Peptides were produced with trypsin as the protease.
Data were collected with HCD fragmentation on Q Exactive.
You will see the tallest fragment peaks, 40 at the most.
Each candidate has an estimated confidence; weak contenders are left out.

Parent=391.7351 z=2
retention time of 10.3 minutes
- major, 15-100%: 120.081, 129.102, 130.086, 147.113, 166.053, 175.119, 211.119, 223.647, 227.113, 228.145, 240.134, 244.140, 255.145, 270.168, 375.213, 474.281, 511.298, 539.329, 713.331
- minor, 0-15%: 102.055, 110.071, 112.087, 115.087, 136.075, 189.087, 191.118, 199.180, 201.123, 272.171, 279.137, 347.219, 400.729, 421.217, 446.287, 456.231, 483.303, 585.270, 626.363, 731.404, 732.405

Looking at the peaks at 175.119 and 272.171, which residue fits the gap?
The gap is 97.052, which matches proline (P), residue mass 97.053.

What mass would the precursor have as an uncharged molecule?
Result 781.456 Da; calc: (m/z − 1.00728) × 2.

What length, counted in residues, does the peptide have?
The peptide has 7 residues.

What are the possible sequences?
SRPGIPR [very likely]

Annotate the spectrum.
112.087 [immonium R-NH3], 175.119 [y1+], 227.113 [b2-NH3+], 244.140 [b2+], 255.145 [y2-NH3+], 270.168 [y5++], 272.171 [y2+], 483.303 [a5+], 511.298 [b5+], 539.329 [y5+]